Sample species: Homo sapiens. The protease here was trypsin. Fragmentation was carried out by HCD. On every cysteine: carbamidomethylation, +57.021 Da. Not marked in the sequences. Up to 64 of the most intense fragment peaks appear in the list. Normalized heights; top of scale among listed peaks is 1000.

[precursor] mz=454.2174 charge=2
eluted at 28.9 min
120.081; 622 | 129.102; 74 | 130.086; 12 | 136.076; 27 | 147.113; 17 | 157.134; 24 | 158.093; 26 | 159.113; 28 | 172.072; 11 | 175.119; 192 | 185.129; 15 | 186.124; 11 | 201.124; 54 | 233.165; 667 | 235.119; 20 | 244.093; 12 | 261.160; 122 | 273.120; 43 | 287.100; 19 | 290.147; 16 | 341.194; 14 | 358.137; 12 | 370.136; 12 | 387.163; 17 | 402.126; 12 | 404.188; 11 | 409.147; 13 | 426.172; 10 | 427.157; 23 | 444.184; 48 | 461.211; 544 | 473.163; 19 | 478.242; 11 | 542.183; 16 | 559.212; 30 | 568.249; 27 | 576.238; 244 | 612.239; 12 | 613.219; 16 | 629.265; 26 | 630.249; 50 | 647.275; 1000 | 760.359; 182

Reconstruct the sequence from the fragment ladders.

At charge 2+, a precursor m/z of 454.2174 gives a neutral mass of 906.420 Da.

y ladder as read from the C-terminus, with water plus a proton (19.018) as the base:
y1 175.119: +156.101 = R
y2 290.147: +115.028 = D
y3 404.188: +114.041 = N
y4 461.211: +57.023 = G
y5 576.238: +115.027 = D
y6 647.275: +71.037 = A
y7 760.359: +113.084 = L/I
Spacing between the final y ion and MH+: 147.07 = F

Assigned peptide FLADGNDR, theoretical mass 906.420 Da. The ladders do not distinguish L from I.

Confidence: high, 99%
Assigned peaks: 120.08 -> F immonium | 157.13 -> internal LA-CO | 158.09 -> y1-NH3 | 172.07 -> internal GN | 175.12 -> y1 | 185.13 -> internal LA | 233.17 -> a2 | 244.09 -> internal ADG | 261.16 -> b2 | 273.12 -> y2-NH3 | 287.10 -> internal DGN | 290.15 -> y2 | 358.14 -> internal ADGN | 387.16 -> y3-NH3 | 402.13 -> internal DGND | 404.19 -> y3 | 444.18 -> y4-NH3 | 461.21 -> y4 | 559.21 -> y5-NH3 | 576.24 -> y5 | 629.27 -> y6-H2O | 630.25 -> y6-NH3 | 647.28 -> y6 | 760.36 -> y7